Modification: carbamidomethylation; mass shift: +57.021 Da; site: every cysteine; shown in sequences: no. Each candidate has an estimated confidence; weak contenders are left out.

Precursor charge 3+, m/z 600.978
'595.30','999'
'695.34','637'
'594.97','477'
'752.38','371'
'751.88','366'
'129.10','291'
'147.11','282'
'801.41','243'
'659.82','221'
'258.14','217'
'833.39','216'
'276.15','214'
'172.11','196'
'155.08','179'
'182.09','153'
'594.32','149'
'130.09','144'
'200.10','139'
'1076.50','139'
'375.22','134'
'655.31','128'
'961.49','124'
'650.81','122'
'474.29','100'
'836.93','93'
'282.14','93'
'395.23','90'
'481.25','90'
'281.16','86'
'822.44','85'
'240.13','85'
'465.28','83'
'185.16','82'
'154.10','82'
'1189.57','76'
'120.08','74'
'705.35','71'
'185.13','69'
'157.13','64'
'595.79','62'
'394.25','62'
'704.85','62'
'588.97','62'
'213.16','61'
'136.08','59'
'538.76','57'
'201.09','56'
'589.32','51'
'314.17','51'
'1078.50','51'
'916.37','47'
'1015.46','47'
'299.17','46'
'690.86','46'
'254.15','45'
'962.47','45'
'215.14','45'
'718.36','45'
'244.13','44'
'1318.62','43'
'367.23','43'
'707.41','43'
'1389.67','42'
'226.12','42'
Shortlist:
1. QAVLAELDKDEDVVEK | high
Monoisotopic mass: 1799.9153 Da
Source protein: DEP domain-containing protein (depd-5, A0ACB1G5X2)
Observed mass: 1799.912 Da
Fragment annotation:
147.11  y1
276.15  y2
375.22  y3
474.29  y4
589.32  y5
718.36  y6
833.39  y7
961.49  y8
481.25  y8++
1076.50  y9
538.76  y9++
1189.57  y10
595.30  y10++
1318.62  y11
659.82  y11++
1389.67  y12
695.34  y12++
751.88  y13++
801.41  y14++
836.93  y15++
200.10  b2
299.17  b3
129.10  y1-H2O
130.09  y1-NH3
258.14  y2-H2O
650.81  y11-H2O++
182.09  b2-H2O
281.16  b3-H2O
282.14  b3-NH3
394.25  b4-H2O
395.23  b4-NH3
465.28  b5-H2O
594.32  b6-H2O
707.41  b7-H2O
822.44  b8-H2O
655.31  b12-H2O++
704.85  b13-H2O++
705.35  b13-NH3++
172.11  a2
594.97  prec-H2O+++
157.13  LA-CO internal
185.13  LA internal
185.16  VL-CO internal
201.09  AE internal
213.16  VL internal
244.13  DK internal
314.17  LAE internal
752.38  y13++ isotope

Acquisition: The biological material was derived from Caenorhabditis elegans. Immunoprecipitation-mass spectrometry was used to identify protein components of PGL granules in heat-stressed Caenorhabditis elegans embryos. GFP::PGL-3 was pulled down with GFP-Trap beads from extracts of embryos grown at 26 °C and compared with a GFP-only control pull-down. Sample details: material: embryos; treatment: heat stress (26 °C); extract: GFP-Trap immunoprecipitation. Proteins were subjected to digestion with trypsin. MS instrument: Orbitrap Exploris 480 | fragmentation: HCD.